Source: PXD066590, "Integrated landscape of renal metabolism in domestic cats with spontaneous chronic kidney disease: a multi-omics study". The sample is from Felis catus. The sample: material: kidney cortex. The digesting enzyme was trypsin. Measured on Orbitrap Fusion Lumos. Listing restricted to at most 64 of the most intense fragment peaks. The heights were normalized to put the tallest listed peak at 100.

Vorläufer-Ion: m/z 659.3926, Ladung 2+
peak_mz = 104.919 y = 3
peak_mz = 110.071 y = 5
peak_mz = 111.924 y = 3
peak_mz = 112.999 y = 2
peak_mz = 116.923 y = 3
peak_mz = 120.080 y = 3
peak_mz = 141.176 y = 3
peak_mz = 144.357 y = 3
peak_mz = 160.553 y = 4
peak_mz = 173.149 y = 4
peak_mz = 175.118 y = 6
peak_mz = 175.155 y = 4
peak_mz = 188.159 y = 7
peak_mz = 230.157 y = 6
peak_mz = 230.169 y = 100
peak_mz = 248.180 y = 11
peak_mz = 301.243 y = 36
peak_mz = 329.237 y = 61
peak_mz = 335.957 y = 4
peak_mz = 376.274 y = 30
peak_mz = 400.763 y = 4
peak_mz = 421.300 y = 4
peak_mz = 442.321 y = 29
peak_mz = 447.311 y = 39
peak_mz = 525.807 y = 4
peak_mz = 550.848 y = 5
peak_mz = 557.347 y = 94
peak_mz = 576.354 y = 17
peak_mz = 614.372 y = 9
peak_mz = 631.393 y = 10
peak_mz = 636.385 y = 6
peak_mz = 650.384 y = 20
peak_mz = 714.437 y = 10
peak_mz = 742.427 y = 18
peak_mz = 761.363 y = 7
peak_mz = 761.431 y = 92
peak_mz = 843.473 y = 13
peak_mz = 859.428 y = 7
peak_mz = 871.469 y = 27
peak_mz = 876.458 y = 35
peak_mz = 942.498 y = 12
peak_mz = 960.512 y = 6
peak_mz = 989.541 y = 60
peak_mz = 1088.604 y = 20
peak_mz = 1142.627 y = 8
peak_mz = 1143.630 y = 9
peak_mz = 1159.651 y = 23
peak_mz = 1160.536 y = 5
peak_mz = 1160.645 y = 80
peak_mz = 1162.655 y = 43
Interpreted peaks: 376.274 y1, 447.311 y2, 576.354 y3, 761.431 y5, 876.458 y6, 989.541 y7, 329.237 b1, 442.321 b2, 557.347 b3, 614.372 b4, 742.427 b5, 871.469 b6, 942.498 b7, 859.428 y6-NH3, 301.243 a1, 843.473 a6, 650.384 prec-H2O²⁺, 230.169 cleaved tag
Top hit: [TMT6plex]-VLDGQEAK[TMT6plex]
ID confidence: firm
PTMs: a TMT 6/10/11-plex tag on the N-terminus and a TMT 6/10/11-plex tag on K8
Elemental formula: C52[13C]8H102N12[15N]2O18
Calculated mass: 1316.7706 Da
Error: +0.1 ppm
Intensity explained: 69%
Bond coverage: 7 of 7
Observed mass: 1316.771 Da
Order not shown by the fragments: none